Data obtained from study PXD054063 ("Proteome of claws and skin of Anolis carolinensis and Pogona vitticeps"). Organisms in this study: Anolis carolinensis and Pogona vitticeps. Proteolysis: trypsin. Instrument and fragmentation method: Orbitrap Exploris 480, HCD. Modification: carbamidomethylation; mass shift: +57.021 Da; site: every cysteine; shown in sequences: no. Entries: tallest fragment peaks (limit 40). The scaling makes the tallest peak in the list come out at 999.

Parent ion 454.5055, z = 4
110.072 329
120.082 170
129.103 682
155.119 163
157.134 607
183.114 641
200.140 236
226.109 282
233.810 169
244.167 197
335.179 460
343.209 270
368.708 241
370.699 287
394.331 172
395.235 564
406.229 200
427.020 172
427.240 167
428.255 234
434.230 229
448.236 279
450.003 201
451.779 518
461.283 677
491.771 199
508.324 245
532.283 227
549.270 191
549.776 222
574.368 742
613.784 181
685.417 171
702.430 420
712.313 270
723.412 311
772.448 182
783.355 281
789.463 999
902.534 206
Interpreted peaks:
129.103,y1-18
200.140,a2
343.209,y3-17
395.235,y7^2
428.255,internal-KDAL
448.236,b8-18^2
450.003,precursor-18^4
451.779,y8^2
461.283,y4
508.324,y9^2
574.368,y5
685.417,y6-17
702.430,y6
712.313,b6-17
772.448,y7-17
783.355,b7-17
789.463,y7
902.534,y8
Leading candidate: QVEEKDALISQLTRGK
Reliability: 0.90
Formula: C77H135N23O27; Explained intensity: 55%; Bond coverage: 6 of 15; Neutral mass: 1813.993 Da; Stretches of unproven order: Q1-A7, T13-K16